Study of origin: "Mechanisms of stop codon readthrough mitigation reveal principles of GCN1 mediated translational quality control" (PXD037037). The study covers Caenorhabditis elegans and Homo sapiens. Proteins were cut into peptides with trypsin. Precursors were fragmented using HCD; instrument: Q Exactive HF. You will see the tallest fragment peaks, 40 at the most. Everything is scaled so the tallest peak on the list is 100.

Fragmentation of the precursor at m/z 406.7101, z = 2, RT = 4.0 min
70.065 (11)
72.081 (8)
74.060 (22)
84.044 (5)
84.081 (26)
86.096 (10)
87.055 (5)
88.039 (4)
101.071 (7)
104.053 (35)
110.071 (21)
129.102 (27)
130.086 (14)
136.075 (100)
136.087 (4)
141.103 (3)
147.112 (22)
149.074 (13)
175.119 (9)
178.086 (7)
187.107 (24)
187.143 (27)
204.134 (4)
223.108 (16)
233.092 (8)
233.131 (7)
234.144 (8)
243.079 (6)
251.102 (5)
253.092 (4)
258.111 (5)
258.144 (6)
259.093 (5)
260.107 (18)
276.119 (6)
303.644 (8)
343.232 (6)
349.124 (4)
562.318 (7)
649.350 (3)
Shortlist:
1) YSAAK[Carboxymethyl]SK, 65%
Measured neutral mass: 811.406 Da
Explained peaks: 84.081 immonium K-NH3; 129.102 y1-H2O+; 130.086 y1-NH3+; 136.075 immonium Y; 147.112 y1+; 223.108 a2+; 233.092 b2-H2O+; 234.144 y2+; 251.102 b2+; 562.318 y5+; 649.350 y6+